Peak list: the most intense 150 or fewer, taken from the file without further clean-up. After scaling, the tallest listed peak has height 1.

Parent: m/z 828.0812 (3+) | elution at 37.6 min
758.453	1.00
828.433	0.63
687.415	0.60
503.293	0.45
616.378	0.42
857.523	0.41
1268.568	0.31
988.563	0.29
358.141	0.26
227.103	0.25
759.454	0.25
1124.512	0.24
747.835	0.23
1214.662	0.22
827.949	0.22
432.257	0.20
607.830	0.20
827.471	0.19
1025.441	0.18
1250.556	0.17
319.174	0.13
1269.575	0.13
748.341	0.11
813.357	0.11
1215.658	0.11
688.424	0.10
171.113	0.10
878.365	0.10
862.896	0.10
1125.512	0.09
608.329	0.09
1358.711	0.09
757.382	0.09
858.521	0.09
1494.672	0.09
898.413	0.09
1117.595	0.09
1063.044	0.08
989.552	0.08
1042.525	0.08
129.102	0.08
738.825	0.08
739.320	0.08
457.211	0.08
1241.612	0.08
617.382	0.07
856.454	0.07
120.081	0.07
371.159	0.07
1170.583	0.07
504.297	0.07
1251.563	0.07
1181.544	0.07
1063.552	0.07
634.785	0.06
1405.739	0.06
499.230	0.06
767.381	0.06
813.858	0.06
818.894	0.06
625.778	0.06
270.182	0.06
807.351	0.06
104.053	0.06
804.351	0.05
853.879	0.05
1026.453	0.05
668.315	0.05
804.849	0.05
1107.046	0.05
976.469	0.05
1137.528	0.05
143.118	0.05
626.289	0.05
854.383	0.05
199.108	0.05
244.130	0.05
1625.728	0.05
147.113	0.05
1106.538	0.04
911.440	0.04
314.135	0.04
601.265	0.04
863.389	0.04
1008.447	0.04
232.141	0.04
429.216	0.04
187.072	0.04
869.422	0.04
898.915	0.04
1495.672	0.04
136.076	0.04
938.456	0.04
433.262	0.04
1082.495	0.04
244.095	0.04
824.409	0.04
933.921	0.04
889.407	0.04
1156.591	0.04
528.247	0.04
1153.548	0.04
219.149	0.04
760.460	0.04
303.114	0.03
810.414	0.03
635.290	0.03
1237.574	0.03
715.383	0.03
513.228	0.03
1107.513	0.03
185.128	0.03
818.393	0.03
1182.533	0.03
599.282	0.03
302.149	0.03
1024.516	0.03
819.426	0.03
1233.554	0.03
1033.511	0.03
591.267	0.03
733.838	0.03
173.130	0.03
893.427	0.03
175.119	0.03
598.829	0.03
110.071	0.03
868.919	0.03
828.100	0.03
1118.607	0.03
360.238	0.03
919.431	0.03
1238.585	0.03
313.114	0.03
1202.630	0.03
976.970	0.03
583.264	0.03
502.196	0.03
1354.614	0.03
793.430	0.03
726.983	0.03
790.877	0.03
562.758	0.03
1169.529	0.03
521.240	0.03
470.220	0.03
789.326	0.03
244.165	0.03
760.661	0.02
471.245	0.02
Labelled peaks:
mz,ion
175.12,y1
232.14,y2
319.17,y3
432.26,y4
503.29,y5
616.38,y6
687.42,y7
758.45,y8
857.52,y9
988.56,y10
1117.60,y11
1214.66,y12
607.83,y12++
1358.71,y14
1063.04,y21++
187.07,b2
244.10,b3
358.14,b4
807.35,b8
878.37,b9
1025.44,b10
513.23,b10++
1124.51,b11
562.76,b11++
1181.54,b12
591.27,b12++
1268.57,b13
634.79,b13++
1494.67,b15
747.84,b15++
1625.73,b16
813.36,b16++
862.90,b17++
898.41,b18++
933.92,b19++
302.15,y3-NH3
598.83,y12-H2O++
789.33,b8-H2O
1250.56,b13-H2O
625.78,b13-H2O++
738.83,b15-H2O++
804.35,b16-H2O++
853.88,b17-H2O++
889.41,b18-H2O++
1241.61,prec++
143.12,internal VA-CO
171.11,internal VA
185.13,internal AI
199.11,internal PE-CO
227.10,internal PE
244.13,internal VGS
314.14,internal SPE
371.16,internal GSPE
457.21,internal PEMV
528.25,internal PEMVA
599.28,internal PEMVAA
668.32,internal PNTHAF
104.05,imm M
110.07,imm H
120.08,imm F
433.26,y4 iso1
504.30,y5 iso1
608.33,y12++ iso1
617.38,y6 iso1
635.29,b13++ iso1
688.42,y7 iso1
748.34,b15++ iso1
759.45,y8 iso1
760.46,y8 iso2
804.85,b16-H2O++ iso1
813.86,b16++ iso1
854.38,b17-H2O++ iso1
858.52,y9 iso1
898.92,b18++ iso1
1026.45,b10 iso1
1063.55,y21++ iso1
1118.61,y11 iso1
1125.51,b11 iso1
1215.66,y12 iso1
1251.56,b13-H2O iso1
1269.58,b13 iso1
1495.67,b15 iso1
Shortlist:
1. ADGNPNTHAFVGSPEMVAAIAISGR: near certain, 99%
Mods: none; Monoisotopic mass: 2481.2071 Da; Mass error: +5.9 ppm; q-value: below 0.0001; Precursor neutral mass: 2481.222 Da

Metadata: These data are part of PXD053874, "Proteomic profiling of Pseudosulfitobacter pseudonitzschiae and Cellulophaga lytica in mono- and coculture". Species listed for the study: Cellulophaga lytica and Pseudosulfitobacter pseudonitzschiae. Protease used: trypsin. MS2 spectra: HCD, acquired on Orbitrap Exploris 480.